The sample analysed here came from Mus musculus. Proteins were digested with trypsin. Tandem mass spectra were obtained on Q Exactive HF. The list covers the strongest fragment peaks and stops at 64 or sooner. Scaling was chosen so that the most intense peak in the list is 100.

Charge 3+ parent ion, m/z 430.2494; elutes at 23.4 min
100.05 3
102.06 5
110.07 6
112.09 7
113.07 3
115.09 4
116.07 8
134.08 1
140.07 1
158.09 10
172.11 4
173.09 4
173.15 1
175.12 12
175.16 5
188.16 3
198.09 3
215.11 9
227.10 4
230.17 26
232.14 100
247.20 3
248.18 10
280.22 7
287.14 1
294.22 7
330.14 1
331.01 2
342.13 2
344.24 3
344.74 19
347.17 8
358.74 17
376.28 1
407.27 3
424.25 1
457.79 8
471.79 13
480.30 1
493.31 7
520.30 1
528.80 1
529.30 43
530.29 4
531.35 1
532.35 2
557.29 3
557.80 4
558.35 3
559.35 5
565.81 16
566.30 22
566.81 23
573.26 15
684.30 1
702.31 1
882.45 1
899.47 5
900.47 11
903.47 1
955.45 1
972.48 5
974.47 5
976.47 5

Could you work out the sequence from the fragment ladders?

Converting the precursor at m/z 430.2494 (3+) to neutral mass gives 1287.726 Da.

From a start of water plus a proton (19.018), the y ions read from the C-terminal end:
y1 175.12: +156.10 = R
y2 232.14: +57.02 = G
y3 347.17: +115.03 = D
y5 573.26: +226.09 = a gap (could be E + P, in either order)
y6 702.31: +129.05 = E
From the last y ion up to MH+: 586.42 = K(+229.16) with the terminal +229.16

Combined: [TMT6plex]-K[TMT6plex]E[226.09]DGR. These steps give only the mass of each gap.

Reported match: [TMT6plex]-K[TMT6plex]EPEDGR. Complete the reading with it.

PE weighs 226.095, for the gap of 226.09.
The whole peptide comes to 1287.719 Da, against 1287.726 measured.

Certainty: 99%
Annotated peaks:
mz,ion
102.06,E immonium
112.09,R-NH3 immonium
158.09,y1-NH3
175.12,y1
215.11,y2-NH3
227.10,int. EP
230.17,intact tag
232.14,y2
287.14,y5²⁺
294.22,b1²⁺
330.14,y3-NH3
342.13,int. PED
347.17,y3
358.74,b2²⁺
407.27,b3²⁺
424.25,p-H2O³⁺
471.79,b4²⁺
520.30,b5-H2O²⁺
529.30,b5²⁺
573.26,y5
684.30,y6-H2O
702.31,y6